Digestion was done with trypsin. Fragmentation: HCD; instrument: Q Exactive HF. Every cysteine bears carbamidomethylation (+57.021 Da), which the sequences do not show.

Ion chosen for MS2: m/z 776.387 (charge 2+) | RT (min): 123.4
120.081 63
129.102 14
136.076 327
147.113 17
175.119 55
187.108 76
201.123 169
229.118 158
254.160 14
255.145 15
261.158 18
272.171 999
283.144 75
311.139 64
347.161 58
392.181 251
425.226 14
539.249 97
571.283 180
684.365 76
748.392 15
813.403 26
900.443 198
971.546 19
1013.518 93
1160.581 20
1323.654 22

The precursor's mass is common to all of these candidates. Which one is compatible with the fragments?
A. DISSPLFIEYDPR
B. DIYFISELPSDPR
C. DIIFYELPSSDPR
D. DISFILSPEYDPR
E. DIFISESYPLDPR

B fits best.

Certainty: confident
Fragment ions: Imm-F (120.081) | Imm-Y (136.076) | y1 (175.119) | a2 (201.123) | b2 (229.118) | y2-H2O (254.160) | y2-NH3 (255.145) | int. FI (261.158) | y2 (272.171) | int. YF-CO (283.144) | int. YF (311.139) | b3 (392.181) | b4 (539.249) | y5 (571.283) | y6 (684.365) | y7 (813.403) | y8 (900.443) | y9 (1013.518) | y10 (1160.581) | y11 (1323.654)